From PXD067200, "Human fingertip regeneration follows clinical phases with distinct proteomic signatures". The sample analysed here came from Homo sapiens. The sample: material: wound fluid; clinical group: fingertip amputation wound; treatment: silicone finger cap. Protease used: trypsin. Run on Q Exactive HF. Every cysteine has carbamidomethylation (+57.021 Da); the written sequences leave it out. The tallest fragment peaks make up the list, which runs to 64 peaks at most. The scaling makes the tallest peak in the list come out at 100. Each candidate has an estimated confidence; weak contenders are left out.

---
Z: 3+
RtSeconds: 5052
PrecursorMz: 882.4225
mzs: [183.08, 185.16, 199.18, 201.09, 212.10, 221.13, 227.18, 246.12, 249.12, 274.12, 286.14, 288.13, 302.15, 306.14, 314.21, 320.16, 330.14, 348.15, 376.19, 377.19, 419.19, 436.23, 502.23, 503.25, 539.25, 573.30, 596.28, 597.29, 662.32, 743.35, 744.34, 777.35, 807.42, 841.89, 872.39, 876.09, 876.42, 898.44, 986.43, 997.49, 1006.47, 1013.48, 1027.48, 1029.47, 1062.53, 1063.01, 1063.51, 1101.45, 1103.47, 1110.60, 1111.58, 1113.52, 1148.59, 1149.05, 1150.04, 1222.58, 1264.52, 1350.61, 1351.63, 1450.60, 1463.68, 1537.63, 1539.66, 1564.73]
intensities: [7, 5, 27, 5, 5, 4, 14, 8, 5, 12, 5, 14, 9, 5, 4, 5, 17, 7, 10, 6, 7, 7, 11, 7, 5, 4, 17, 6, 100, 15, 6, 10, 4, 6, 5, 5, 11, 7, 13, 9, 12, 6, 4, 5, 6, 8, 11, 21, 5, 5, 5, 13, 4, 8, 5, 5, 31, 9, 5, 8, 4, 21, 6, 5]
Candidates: {"GTFSQLSELH[+15.9949]CDKLHVDPENFR": "very low, 20%", "GTFSQLSELHCDKLH[+15.9949]VDPENFR": "very low, 20%", "something else": "low, 60%"}
Interpreted peaks (top candidate): y3 at 436.23; y5 at 662.32; y6 at 777.35; y7 at 876.42; y8 at 1013.48; y13²⁺ at 841.89; y14²⁺ at 898.44; y16²⁺ at 1006.47; y17²⁺ at 1063.01; b3 at 306.14; b3-H2O at 288.13; y17²⁺+i at 1063.51